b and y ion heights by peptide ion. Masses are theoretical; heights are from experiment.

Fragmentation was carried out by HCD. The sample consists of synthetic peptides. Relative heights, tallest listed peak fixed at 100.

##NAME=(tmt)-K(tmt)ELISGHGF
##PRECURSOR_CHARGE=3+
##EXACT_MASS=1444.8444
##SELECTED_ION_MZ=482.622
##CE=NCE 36
{543.850, 100} b6^2; {515.339, 47} b5^2; {415.281, 32} b3^2;
{471.823, 20} b4^2; {166.086, 15} y1; {358.739, 15} b2^2;
{223.108, 7} y2; {360.167, 4} y3; {829.555, 4} b3;
{1086.692, 4} b6; {294.218, 2} b1^2; {716.471, 2} b2;
{942.639, 2} b4

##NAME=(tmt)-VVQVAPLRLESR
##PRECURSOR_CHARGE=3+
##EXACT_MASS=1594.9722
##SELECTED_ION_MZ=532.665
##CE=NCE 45
{556.366, 100} b3; {428.307, 70} b2; {262.151, 64} y2;
{329.239, 50} b1; {175.119, 36} y1; {655.434, 25} b4;
{504.278, 15} y4; {726.471, 14} b5; {634.378, 10} y11^2;
{391.194, 5} y3; {435.761, 5} y7^2; {471.280, 4} y8^2;
{584.844, 4} y10^2; {870.516, 4} y7; {520.814, 3} y9^2;
{546.858, 3} b8^2; {941.553, 3} y8; {667.922, 2} b10^2;
{711.438, 2} b11^2; {1040.621, 2} y9; {330.693, 1} y5^2;
{936.608, 1} b7; {1168.680, 1} y10; {1267.748, 1} y11

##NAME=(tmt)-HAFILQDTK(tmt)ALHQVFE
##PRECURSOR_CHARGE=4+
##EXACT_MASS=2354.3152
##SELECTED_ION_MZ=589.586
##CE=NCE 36
{438.266, 100} b2; {698.419, 82} b4; {293.171, 46} b3^2;
{367.229, 39} b1; {349.713, 31} b4^2; {295.129, 25} y2;
{829.459, 19} y12^2; {772.917, 17} y11^2; {654.716, 16} b13^3;
{148.060, 15} y1; {612.029, 15} b12^3; {708.888, 14} y10^2;
{811.503, 14} b5; {849.011, 13} b11^2; {219.637, 12} b2^2;
{659.315, 11} y5; {651.374, 9} y9^2; {792.469, 9} b10^2;
{184.118, 5} b1^2; {406.255, 5} b5^2; {528.648, 5} b10^3;
{756.951, 5} b9^2; {522.256, 4} y4; {553.309, 4} y12^3;
{470.284, 3} b6^2; {504.969, 3} b9^3; {843.436, 3} y7;
{527.798, 2} b7^2

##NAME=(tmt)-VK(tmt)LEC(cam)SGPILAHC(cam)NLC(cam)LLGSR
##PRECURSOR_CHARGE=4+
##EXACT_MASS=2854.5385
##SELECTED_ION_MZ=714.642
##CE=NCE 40
{616.857, 100} b7^2; {721.926, 66} b9^2; {1092.529, 42} y9;
{705.371, 31} y6; {665.384, 29} b8^2; {778.468, 29} b10^2;
{932.498, 27} y8; {813.986, 18} b11^2; {175.119, 15} y1;
{464.815, 13} b4^2; {588.347, 13} b6^2; {1229.588, 13} y10;
{818.455, 12} y7; {545.341, 11} y5; {615.298, 9} y10^2;
{1300.625, 9} y11; {319.172, 8} y3; {544.831, 8} b5^2;
{432.257, 7} y4; {1232.707, 7} b7; {400.294, 6} b3^2;
{329.239, 5} b1; {343.752, 5} b2^2; {680.037, 4} b14^3;
{1413.709, 4} y12; {588.680, 3} b12^3; {262.151, 2} y2;
{717.732, 2} b15^3; {882.516, 2} b12^2; {928.623, 2} b4;
{1019.553, 2} b14^2; {642.023, 1} b13^3; {686.497, 1} b2;
{962.531, 1} b13^2

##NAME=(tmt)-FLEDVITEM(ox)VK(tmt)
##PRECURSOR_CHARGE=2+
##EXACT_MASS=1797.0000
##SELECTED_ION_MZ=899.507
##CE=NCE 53
{377.239, 100} b1; {734.392, 99} b4; {490.323, 29} b2;
{376.276, 28} y1; {619.365, 20} b3; {833.461, 12} b5;
{475.344, 10} y2; {946.545, 3} b6

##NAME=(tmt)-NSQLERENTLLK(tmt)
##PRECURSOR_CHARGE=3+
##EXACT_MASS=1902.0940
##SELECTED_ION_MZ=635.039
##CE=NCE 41
{376.276, 100} y1; {489.360, 89} y2; {559.304, 74} b3;
{672.388, 45} b4; {602.444, 37} y3; {801.430, 36} b5;
{344.213, 32} b1; {431.245, 23} b2; {551.843, 21} y7^2;
{651.336, 20} b9^2; {703.492, 20} y4; {707.878, 20} b10^2;
{817.534, 15} y5; {780.451, 14} y11^2; {479.269, 13} b6^2;
{764.420, 12} b11^2; {946.577, 12} y6; {600.812, 11} b8^2;
{672.906, 6} y9^2; {543.791, 5} b7^2; {736.935, 4} y10^2;
{616.364, 3} y8^2; {957.531, 3} b6; {1414.749, 3} b10;
{1200.617, 2} b8; {1301.665, 2} b9; {1527.833, 2} b11

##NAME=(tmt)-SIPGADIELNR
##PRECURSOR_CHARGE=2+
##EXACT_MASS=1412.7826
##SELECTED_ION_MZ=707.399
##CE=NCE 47
{317.202, 100} b1; {175.119, 34} y1; {430.286, 31} b2;
{644.373, 20} y5; {770.425, 19} b6; {402.246, 13} y3;
{289.162, 7} y2; {584.361, 5} b4; {984.511, 5} y9;
{531.289, 4} y4; {655.398, 2} b5; {887.458, 2} y8;
{759.400, 1} y6; {883.509, 1} b7

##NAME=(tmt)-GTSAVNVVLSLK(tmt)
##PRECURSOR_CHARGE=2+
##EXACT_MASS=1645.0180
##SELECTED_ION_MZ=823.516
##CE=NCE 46
{759.420, 100} b6; {546.308, 78} b4; {475.271, 53} b3;
{645.377, 47} b5; {376.276, 42} y1; {858.488, 38} b7;
{576.392, 22} y3; {388.239, 21} b2; {287.192, 18} b1;
{489.360, 16} y2; {689.476, 15} y4; {957.557, 13} b8;
{788.544, 8} y5; {1070.641, 3} b9; {887.613, 2} y6;
{586.384, 1} y9^2; {1001.656, 1} y7